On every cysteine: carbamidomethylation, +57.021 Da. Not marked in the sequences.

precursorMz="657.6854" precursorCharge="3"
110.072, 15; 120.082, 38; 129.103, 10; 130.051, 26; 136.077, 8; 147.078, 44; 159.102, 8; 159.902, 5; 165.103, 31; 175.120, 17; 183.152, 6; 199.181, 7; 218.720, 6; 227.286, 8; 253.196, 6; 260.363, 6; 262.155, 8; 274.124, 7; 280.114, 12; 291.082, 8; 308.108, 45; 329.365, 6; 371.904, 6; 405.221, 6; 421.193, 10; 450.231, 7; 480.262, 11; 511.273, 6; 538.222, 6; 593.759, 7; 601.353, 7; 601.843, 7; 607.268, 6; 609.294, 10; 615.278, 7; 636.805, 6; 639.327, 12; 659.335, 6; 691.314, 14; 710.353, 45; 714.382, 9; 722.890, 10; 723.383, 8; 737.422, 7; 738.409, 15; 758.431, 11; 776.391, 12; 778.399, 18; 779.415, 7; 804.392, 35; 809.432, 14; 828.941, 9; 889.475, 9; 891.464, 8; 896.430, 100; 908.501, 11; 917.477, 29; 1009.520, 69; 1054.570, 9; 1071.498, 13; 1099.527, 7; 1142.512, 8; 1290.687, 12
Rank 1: EREEFLIPIYHQVAVQ
Match probability: 75%
Neutral mass: 1970.034 Da
Fragment annotation: 147.078 = y1 +Q | 1054.570 = y9 | 691.314 = b5 | 804.392 = b6 +L | 917.477 = b7 +I | 1290.687 = b10 +PIY | 714.382 = b11++ +H | 778.399 = b12++ +Q | 130.051 = y1-NH3 | 450.231 = b7-H2O++ | 511.273 = int(PIYH) | 639.327 = int(PIYHQ) | 110.072 = H immonium | 120.082 = F immonium | 136.077 = Y immonium

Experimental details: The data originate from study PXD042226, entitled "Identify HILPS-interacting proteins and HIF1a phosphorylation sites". The sample originates from Homo sapiens. The digesting enzyme was trypsin. Instrument = Q Exactive; fragmentation = HCD.